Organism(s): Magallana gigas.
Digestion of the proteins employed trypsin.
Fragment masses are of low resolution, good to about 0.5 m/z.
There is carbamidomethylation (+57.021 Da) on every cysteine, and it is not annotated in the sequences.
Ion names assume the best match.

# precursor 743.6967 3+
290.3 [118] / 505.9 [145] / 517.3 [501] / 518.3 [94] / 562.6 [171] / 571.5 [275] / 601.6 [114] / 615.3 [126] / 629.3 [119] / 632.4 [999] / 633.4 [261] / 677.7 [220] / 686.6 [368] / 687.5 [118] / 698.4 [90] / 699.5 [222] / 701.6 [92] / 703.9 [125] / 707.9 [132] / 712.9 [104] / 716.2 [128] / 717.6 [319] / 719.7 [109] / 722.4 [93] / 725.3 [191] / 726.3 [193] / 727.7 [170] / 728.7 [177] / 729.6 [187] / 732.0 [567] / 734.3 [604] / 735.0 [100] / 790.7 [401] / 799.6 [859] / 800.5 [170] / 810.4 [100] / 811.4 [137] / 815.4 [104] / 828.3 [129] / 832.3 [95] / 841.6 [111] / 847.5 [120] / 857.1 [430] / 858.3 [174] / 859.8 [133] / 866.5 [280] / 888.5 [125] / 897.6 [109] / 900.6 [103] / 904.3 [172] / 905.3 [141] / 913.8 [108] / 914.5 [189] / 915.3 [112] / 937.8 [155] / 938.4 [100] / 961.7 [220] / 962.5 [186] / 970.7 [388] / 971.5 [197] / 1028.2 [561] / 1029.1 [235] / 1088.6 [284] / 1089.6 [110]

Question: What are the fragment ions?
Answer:
  290.3 y(2) +DR
  517.3 y(4) +NI
  632.4 y(5) +D
  1088.6 y(9)
  601.6 y(10)(2+) +L
  701.6 y(12)(2+) +SL
  900.6 y(16)(2+)
  828.3 b(7)
  571.5 b(10)(2+) +SLL
  686.6 b(12)(2+) +DD
  799.6 b(14)(2+) +LL
  857.1 b(15)(2+) +D
  970.7 b(17)(2+) +NI
  1028.2 b(18)(2+) +D
  615.3 y(5)-17
  810.4 b(7)-18
  811.4 b(7)-17
  505.9 b(9)-18(2+)
  790.7 b(14)-18(2+)
  961.7 b(17)-18(2+)
  518.3 y(4)+i
  633.4 y(5)+i
  1089.6 y(9)+i

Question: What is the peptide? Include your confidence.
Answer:
1. EYHQQAASLLDDLLDNIDR (prob. 99%)